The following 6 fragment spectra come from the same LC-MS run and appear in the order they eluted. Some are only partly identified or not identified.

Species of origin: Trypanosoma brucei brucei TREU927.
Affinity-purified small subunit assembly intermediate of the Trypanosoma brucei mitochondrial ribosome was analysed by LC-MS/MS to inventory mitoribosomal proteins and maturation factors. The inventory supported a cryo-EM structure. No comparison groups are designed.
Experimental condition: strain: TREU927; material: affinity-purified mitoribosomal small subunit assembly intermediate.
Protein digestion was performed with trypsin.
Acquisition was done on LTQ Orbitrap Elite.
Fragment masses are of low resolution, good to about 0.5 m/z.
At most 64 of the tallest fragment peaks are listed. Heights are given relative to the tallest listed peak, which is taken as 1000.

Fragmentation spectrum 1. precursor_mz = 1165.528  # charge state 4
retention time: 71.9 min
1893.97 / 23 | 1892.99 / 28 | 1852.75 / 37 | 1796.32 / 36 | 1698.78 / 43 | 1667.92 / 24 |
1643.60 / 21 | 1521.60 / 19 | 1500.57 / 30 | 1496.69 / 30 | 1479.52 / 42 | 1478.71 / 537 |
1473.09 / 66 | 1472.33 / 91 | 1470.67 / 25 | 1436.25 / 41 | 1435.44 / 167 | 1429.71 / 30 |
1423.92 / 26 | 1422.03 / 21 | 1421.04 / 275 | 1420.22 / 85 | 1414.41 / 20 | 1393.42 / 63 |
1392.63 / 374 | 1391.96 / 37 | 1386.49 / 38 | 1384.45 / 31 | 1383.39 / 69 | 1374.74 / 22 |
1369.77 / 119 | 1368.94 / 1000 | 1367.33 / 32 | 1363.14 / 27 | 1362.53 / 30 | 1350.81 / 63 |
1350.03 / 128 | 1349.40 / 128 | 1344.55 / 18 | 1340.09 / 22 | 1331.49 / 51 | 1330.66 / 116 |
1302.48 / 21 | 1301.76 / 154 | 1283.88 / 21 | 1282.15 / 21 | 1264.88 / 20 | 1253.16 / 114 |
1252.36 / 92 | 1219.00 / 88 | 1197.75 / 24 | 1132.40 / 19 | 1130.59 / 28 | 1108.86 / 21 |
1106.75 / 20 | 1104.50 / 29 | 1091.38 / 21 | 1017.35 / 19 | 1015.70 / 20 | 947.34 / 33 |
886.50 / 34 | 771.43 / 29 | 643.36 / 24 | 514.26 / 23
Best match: LIEEAGGSFTC[Carbamidomethyl]VYMTHEGLYQELHPEEYPIFMDQELPER selected as M+1
Confidence in the match: 0.50
Other possibilities: LIEEAGGSFTC[Carbamidomethyl]VYMTHEGLYQ[Deamidated]ELHPEEYPIFMDQELPER [0.10]
Identified fragments, taking the likeliest candidate:
1893.97 / 23 y15 13C | 1892.99 / 28 y15 | 1852.75 / 37 ? | 1796.32 / 36 ? | 1698.78 / 43 ? | 1667.92 / 24 ? |
1643.60 / 21 ? | 1521.60 / 19 ? | 1500.57 / 30 ? | 1496.69 / 30 b26^2 | 1479.52 / 42 ? | 1478.71 / 537 ? |
1473.09 / 66 ? | 1472.33 / 91 y37-H2O^3 or y37-NH3^3 | 1470.67 / 25 ? | 1436.25 / 41 ? | 1435.44 / 167 y36^3 | 1429.71 / 30 ? |
1423.92 / 26 ? | 1422.03 / 21 ? | 1421.04 / 275 ? | 1420.22 / 85 b36^3 | 1414.41 / 20 ? | 1393.42 / 63 ? |
1392.63 / 374 ? | 1391.96 / 37 ? | 1386.49 / 38 ? | 1384.45 / 31 ? | 1383.39 / 69 ? | 1374.74 / 22 ? |
1369.77 / 119 ? | 1368.94 / 1000 ? | 1367.33 / 32 y22^2 | 1363.14 / 27 ? | 1362.53 / 30 ? | 1350.81 / 63 ? |
1350.03 / 128 ? | 1349.40 / 128 y33^3 | 1344.55 / 18 ? | 1340.09 / 22 ? | 1331.49 / 51 ? | 1330.66 / 116 y32^3 |
1302.48 / 21 ? | 1301.76 / 154 y31^3 | 1283.88 / 21 ? | 1282.15 / 21 y20^2 | 1264.88 / 20 ? | 1253.16 / 114 ? |
1252.36 / 92 y30^3 or b32-H2O^3 | 1219.00 / 88 y29^3 | 1197.75 / 24 ? | 1132.40 / 19 ? | 1130.59 / 28 ? | 1108.86 / 21 ? |
1106.75 / 20 ? | 1104.50 / 29 ? | 1091.38 / 21 ? | 1017.35 / 19 y8 | 1015.70 / 20 y16^2 | 947.34 / 33 ? |
886.50 / 34 ? | 771.43 / 29 y6 | 643.36 / 24 y5 | 514.26 / 23 y4

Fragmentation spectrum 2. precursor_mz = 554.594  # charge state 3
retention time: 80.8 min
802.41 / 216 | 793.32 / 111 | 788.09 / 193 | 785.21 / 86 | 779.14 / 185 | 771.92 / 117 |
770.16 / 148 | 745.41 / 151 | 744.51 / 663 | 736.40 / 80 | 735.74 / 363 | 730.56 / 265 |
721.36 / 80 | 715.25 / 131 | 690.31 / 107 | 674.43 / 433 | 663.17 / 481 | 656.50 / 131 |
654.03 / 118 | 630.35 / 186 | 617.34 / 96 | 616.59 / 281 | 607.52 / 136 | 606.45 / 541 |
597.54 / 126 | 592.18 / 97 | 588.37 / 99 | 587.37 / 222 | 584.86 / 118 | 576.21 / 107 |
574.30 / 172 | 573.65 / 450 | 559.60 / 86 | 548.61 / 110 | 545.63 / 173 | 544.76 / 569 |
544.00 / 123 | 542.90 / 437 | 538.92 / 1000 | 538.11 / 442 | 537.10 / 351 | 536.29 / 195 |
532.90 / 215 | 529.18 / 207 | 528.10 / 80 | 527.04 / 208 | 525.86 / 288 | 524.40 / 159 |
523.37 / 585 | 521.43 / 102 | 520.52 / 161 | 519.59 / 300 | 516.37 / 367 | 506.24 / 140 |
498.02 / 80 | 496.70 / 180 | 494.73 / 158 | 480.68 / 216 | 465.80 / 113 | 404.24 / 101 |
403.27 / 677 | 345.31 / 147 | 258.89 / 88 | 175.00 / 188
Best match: SSYLAELWSALPMR with a calcium ion in place of two protons (+37.947 Da); the site is not settled
Confidence in the match: 0.90
Protein match: TRUD domain-containing protein (Tb11.02.3800, Q385G9); Location: 363-376
Identified fragments:
802.41 / 216 b7 | 793.32 / 111 ? | 788.09 / 193 y13^2 | 785.21 / 86 ? | 779.14 / 185 ? | 771.92 / 117 ? |
770.16 / 148 ? | 745.41 / 151 ? | 744.51 / 663 b13^2 or y12^2 | 736.40 / 80 ? | 735.74 / 363 ? | 730.56 / 265 ? |
721.36 / 80 ? | 715.25 / 131 ? | 690.31 / 107 ? | 674.43 / 433 y6 | 663.17 / 481 y11^2 | 656.50 / 131 ? |
654.03 / 118 ? | 630.35 / 186 b11^2 | 617.34 / 96 ? | 616.59 / 281 ? | 607.52 / 136 ? | 606.45 / 541 y10^2 |
597.54 / 126 ? | 592.18 / 97 ? | 588.37 / 99 y5 13C | 587.37 / 222 y5 | 584.86 / 118 ? | 576.21 / 107 ? |
574.30 / 172 ? | 573.65 / 450 b10^2 | 559.60 / 86 ? | 548.61 / 110 ? | 545.63 / 173 ? | 544.76 / 569 ? |
544.00 / 123 ? | 542.90 / 437 ? | 538.92 / 1000 ? | 538.11 / 442 b9^2 | 537.10 / 351 ? | 536.29 / 195 ? |
532.90 / 215 ? | 529.18 / 207 ? | 528.10 / 80 ? | 527.04 / 208 ? | 525.86 / 288 ? | 524.40 / 159 ? |
523.37 / 585 ? | 521.43 / 102 ? | 520.52 / 161 ? | 519.59 / 300 ? | 516.37 / 367 y4 | 506.24 / 140 ? |
498.02 / 80 ? | 496.70 / 180 ? | 494.73 / 158 b8^2 | 480.68 / 216 ? | 465.80 / 113 ? | 404.24 / 101 y3 13C |
403.27 / 677 y3 | 345.31 / 147 ? | 258.89 / 88 y4^2 | 175.00 / 188 ?

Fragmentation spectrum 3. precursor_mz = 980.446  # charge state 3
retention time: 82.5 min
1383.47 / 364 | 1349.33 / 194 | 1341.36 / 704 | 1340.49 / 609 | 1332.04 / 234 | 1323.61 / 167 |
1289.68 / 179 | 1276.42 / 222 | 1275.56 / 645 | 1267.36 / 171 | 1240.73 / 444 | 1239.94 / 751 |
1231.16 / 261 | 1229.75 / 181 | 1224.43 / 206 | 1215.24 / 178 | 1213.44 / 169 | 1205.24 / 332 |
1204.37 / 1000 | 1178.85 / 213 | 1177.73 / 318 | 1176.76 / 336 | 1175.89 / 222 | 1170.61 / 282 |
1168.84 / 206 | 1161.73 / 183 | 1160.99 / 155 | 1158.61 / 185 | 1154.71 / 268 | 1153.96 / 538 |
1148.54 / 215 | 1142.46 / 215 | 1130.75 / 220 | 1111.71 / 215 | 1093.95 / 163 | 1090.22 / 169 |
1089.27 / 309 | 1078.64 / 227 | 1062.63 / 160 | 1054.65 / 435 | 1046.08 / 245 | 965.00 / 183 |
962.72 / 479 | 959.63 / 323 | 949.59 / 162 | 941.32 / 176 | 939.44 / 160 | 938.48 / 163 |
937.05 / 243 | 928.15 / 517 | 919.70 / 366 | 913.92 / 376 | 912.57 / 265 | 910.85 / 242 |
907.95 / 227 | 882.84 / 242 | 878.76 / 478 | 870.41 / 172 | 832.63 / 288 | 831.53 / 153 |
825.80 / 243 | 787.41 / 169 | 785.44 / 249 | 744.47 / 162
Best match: C[Carbamidomethyl]VMAATESLYQLGYTSTEFYEQVAR with a sodium ion in place of a proton (+21.982 Da) (unlocalised)
Confidence in the match: 0.40
Identified fragments:
1383.47 / 364 b24^2 | 1349.33 / 194 ? | 1341.36 / 704 ? | 1340.49 / 609 y23^2 | 1332.04 / 234 ? | 1323.61 / 167 ? |
1289.68 / 179 ? | 1276.42 / 222 ? | 1275.56 / 645 y22^2 | 1267.36 / 171 ? | 1240.73 / 444 ? | 1239.94 / 751 y21^2 |
1231.16 / 261 ? | 1229.75 / 181 y10 | 1224.43 / 206 ? | 1215.24 / 178 ? | 1213.44 / 169 ? | 1205.24 / 332 ? |
1204.37 / 1000 y20^2 | 1178.85 / 213 ? | 1177.73 / 318 ? | 1176.76 / 336 ? | 1175.89 / 222 ? | 1170.61 / 282 ? |
1168.84 / 206 ? | 1161.73 / 183 ? | 1160.99 / 155 ? | 1158.61 / 185 ? | 1154.71 / 268 ? | 1153.96 / 538 y19^2 |
1148.54 / 215 b10 | 1142.46 / 215 y9 | 1130.75 / 220 ? | 1111.71 / 215 ? | 1093.95 / 163 ? | 1090.22 / 169 ? |
1089.27 / 309 ? | 1078.64 / 227 ? | 1062.63 / 160 ? | 1054.65 / 435 ? | 1046.08 / 245 ? | 965.00 / 183 ? |
962.72 / 479 ? | 959.63 / 323 ? | 949.59 / 162 ? | 941.32 / 176 ? | 939.44 / 160 ? | 938.48 / 163 ? |
937.05 / 243 ? | 928.15 / 517 ? | 919.70 / 366 ? | 913.92 / 376 ? | 912.57 / 265 y7 | 910.85 / 242 ? |
907.95 / 227 ? | 882.84 / 242 ? | 878.76 / 478 ? | 870.41 / 172 ? | 832.63 / 288 y14^2 | 831.53 / 153 ? |
825.80 / 243 ? | 787.41 / 169 ? | 785.44 / 249 b7 | 744.47 / 162 ?

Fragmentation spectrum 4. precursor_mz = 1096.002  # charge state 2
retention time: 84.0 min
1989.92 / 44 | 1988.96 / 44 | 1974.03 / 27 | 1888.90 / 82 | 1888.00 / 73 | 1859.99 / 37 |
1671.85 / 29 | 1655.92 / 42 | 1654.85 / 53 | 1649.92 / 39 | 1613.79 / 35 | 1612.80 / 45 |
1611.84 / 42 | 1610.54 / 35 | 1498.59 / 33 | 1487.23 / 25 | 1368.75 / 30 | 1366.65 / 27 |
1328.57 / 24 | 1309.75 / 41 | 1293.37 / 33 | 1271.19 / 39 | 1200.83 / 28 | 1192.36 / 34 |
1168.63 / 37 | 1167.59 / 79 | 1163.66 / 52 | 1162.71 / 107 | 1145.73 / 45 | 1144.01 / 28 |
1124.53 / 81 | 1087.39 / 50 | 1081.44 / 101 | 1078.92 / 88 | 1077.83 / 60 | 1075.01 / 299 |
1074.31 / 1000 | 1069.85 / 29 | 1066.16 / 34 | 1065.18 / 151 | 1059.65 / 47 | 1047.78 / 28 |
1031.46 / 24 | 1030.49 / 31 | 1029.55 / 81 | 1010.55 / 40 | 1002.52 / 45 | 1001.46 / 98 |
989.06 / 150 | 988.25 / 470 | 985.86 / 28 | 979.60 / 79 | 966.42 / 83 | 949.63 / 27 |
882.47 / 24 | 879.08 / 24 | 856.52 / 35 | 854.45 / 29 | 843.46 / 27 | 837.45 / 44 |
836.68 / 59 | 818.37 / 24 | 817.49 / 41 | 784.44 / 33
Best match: not identified

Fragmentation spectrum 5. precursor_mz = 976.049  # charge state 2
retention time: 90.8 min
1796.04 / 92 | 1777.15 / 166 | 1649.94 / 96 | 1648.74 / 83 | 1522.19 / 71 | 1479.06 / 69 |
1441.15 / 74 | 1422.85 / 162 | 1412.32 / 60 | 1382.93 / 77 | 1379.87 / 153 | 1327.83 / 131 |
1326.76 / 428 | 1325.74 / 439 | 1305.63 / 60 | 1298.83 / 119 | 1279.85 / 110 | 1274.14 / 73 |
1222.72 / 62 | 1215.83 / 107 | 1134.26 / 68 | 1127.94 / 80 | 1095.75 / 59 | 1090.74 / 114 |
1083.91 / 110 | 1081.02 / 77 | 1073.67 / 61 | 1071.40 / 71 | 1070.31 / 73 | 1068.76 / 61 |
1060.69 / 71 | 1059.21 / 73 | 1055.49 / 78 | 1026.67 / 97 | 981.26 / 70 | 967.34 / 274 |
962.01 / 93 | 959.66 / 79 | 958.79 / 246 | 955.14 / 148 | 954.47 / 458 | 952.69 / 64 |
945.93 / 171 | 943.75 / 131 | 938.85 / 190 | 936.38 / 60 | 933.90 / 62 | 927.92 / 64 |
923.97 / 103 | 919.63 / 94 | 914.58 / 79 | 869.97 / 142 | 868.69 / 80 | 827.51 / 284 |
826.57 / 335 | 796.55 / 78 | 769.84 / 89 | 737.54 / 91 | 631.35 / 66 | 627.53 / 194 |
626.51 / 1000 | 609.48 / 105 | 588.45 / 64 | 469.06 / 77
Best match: none found

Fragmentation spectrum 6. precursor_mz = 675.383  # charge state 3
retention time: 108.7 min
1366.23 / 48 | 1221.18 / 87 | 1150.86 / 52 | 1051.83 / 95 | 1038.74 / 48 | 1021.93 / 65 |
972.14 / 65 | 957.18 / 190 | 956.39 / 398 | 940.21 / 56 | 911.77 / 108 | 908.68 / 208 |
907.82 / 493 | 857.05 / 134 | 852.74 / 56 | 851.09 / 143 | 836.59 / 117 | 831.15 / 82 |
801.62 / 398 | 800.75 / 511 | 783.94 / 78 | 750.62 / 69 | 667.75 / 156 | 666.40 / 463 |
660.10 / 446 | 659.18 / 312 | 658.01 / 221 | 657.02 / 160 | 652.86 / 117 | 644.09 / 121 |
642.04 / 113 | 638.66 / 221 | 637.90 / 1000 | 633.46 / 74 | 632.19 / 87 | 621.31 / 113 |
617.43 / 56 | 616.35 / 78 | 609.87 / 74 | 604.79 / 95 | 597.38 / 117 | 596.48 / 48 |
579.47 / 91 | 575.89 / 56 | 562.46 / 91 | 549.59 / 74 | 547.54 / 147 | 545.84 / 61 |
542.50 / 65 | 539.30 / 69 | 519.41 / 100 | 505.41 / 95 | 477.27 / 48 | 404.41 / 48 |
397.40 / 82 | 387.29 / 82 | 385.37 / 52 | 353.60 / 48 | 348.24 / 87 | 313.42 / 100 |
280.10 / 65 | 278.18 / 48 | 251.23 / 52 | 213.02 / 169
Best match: no peptide assigned